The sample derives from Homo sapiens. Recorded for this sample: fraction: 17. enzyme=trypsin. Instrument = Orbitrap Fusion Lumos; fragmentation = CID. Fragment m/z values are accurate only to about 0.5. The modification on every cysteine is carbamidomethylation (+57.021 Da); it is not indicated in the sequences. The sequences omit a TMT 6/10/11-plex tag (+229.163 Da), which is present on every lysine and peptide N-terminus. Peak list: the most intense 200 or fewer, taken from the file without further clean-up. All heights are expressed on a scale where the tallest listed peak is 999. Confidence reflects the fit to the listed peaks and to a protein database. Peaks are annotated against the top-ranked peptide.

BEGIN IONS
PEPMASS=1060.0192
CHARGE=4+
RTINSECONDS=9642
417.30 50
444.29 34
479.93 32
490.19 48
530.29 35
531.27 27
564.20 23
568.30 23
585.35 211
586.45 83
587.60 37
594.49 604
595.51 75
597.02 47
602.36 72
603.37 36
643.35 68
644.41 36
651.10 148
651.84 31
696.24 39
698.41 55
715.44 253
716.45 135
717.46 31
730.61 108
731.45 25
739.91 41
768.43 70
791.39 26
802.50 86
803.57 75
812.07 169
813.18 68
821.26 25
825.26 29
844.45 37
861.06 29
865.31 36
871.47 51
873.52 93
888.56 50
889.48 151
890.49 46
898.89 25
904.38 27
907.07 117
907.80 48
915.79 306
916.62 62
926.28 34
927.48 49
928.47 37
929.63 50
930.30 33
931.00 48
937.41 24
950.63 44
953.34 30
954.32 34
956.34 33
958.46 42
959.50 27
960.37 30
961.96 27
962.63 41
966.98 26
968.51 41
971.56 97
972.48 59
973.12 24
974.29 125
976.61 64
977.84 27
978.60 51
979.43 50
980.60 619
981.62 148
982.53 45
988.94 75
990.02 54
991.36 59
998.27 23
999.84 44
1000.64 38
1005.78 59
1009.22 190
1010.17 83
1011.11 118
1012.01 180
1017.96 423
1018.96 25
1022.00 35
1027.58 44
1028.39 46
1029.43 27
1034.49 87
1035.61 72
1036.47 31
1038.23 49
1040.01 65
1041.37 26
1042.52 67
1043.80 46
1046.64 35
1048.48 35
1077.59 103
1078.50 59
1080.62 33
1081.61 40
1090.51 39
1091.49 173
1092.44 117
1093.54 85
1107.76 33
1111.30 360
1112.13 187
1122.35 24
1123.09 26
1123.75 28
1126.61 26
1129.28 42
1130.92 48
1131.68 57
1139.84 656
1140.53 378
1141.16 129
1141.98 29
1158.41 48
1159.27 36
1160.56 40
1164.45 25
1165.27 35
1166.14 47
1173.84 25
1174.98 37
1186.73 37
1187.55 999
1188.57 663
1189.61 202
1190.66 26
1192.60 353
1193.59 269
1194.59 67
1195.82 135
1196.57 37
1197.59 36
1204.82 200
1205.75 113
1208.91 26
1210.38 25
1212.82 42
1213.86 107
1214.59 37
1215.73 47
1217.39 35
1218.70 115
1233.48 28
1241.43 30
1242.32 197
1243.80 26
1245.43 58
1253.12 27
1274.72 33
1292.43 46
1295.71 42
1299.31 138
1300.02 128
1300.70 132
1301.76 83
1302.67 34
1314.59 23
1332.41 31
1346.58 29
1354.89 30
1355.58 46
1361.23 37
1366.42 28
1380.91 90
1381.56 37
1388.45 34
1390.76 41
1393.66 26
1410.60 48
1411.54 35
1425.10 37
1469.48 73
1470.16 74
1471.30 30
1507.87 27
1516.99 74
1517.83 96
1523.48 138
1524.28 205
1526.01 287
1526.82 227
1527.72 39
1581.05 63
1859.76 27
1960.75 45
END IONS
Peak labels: 1187.55 [y10]; 1188.57 [y10 iso1]; 1139.84 [y20++]; 980.60 [b17++]; 594.49 [y10++]; 1111.30 [y19++]; 1192.60 [b10]; 915.79 [y16++]; 1526.01 [b27++]; 1193.59 [b10 iso1]; 715.44 [b5]; 585.35 [y5]; 1204.82 [b21++]; 1009.22 [b18++]; 889.48 [b7]; 651.10 [y11++]; 1523.48 [y27++]; 1299.31 [y23++]; 716.45 [b5 iso1]; 1195.82 [b21-H2O++]; 1300.70 [y11]; 1077.59 [b9]; 1380.91 [y24++]; 802.50 [b6]; 586.45 [y5 iso1]; 1301.76 [y11 iso1]; 602.36 [b4]; 976.61 [b8]; 1078.50 [b9 iso1]; 698.41 [y6]; 871.47 [b7-H2O]; 417.30 [y3]; 927.48 [y8]; 890.49 [b7 iso1]; 1390.76 [b12]; 1090.51 [y9]; 928.47 [y8 iso1]; 603.37 [b4 iso1]; 444.29 [b2]
Suggested sequence: TLSAISSSTDPTSYDGFGPFM[Oxidation]PGFDIIPYNDLPALER (almost certain, 99%)
Modifications: oxidation on M21; Chemical formula: C189[13C]4H287N42[15N]O62S; Calculated monoisotopic mass: 4236.0452 Da; Precursor error: +0.6 ppm; Cleavages seen: 21 of 36; Taxon: Homo sapiens; Order not fixed by the main ion series: T1-L2, S3-A4, P11-T12, D15-F17, P19-M21, P22-I26, N30-D31, P33-A34, L35-R37